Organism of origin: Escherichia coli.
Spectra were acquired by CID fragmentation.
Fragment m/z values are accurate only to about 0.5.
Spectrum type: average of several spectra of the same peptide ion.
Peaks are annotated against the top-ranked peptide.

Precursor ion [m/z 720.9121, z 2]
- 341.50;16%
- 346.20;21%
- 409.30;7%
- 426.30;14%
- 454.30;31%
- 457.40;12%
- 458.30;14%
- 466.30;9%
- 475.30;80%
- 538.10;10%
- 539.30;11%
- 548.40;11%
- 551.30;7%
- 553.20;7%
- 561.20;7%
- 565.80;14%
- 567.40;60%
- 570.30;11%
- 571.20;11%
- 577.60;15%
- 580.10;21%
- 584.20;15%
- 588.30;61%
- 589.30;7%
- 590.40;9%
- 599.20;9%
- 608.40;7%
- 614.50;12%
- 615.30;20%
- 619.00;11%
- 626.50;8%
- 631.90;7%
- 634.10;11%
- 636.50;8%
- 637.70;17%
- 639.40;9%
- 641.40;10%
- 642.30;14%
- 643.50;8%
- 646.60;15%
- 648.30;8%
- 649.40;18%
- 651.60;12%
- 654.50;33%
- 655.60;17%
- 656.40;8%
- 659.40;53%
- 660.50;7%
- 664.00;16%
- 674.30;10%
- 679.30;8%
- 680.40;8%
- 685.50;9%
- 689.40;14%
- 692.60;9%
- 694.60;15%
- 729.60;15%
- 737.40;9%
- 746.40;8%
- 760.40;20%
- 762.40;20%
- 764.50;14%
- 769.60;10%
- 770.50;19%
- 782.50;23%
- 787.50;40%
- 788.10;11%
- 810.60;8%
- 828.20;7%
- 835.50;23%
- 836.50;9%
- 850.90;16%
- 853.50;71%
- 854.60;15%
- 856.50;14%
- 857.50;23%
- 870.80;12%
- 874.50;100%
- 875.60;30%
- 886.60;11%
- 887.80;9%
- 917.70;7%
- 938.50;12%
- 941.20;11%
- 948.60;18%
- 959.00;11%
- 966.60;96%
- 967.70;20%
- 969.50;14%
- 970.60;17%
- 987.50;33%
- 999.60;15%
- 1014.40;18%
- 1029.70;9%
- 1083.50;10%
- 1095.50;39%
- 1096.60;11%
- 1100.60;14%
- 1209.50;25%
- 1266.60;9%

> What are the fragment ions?
346.20 is y3; 426.30 is a5; 454.30 is b5; 475.30 is y4; 551.30 is y10 2+; 567.40 is b6; 570.30 is y5-H2O; 588.30 is y5; 589.30 is y5 iso1; 626.50 is a7; 636.50 is b7-H2O; 642.30 is y6-NH3; 654.50 is b7; 655.60 is b7 iso1; 659.40 is y6; 660.50 is y6 iso1; 692.60 is y13 2+; 764.50 is b8-H2O; 782.50 is b8; 787.50 is y7; 835.50 is b9-H2O; 853.50 is b9; 854.60 is b9 iso1; 874.50 is y8; 875.60 is y8 iso1; 948.60 is b10-H2O; 966.60 is b10; 967.70 is b10 iso1; 969.50 is y9-H2O; 987.50 is y9; 1100.60 is y10

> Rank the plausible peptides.
GVIALLSQALENGR
Confidence in the match: secure, 99%
Could also be: nothing close

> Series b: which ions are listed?
b5, b6, b7, b8, b9 and b10.